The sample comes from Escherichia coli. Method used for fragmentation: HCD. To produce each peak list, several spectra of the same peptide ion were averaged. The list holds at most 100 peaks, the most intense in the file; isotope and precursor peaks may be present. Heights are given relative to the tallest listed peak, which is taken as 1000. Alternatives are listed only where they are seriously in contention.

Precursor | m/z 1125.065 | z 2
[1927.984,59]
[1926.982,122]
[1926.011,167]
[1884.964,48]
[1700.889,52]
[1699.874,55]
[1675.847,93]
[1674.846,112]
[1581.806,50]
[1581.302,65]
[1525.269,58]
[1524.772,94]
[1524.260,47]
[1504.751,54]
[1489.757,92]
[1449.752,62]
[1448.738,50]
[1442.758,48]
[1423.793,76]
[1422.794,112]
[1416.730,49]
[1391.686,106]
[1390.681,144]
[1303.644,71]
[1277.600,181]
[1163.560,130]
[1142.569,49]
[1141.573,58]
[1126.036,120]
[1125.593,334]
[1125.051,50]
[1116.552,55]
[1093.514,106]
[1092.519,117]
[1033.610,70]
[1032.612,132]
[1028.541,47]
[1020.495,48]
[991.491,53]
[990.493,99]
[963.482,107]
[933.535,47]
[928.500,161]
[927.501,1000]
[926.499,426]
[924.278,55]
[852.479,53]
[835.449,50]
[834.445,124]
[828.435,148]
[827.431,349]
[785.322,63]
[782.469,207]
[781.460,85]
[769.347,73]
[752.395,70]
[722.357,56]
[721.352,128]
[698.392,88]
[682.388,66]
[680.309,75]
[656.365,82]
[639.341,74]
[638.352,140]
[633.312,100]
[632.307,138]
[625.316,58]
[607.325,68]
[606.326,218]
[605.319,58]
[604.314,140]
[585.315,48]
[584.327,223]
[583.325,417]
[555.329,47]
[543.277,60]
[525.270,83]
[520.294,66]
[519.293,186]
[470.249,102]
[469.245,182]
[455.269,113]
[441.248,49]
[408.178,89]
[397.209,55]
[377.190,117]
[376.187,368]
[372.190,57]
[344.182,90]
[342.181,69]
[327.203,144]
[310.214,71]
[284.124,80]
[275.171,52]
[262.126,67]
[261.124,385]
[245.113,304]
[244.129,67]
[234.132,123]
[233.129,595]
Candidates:
#1 HWPEPIVINAEEIDSPFAGK - 99%
Modifications: none
Molecular formula: C104H153N25O31
Intensity explained: 18%
Residues the ladder does not order: H1-W2, P3-E4, P5-I6, P16-F17, A18-K20
Fragment matches: y6 606.326 | y5 519.293 | y12 1277.600 | y18 1926.011 | y13 1390.681 | y11 1163.560 | y7 721.352 | y8 834.445 | y10 1092.519 | y9 963.482 | y10 M+1 1093.514 | y13 M+1 1391.686 | y14 1489.757 | y6 M+1 607.325 | y5 M+1 520.294 | y7 M+1 722.357 | precursor-NH3++ 1116.552 | y16 1699.874 | y3 275.171 | y16 M+1 1700.889 | y8 M+1 835.449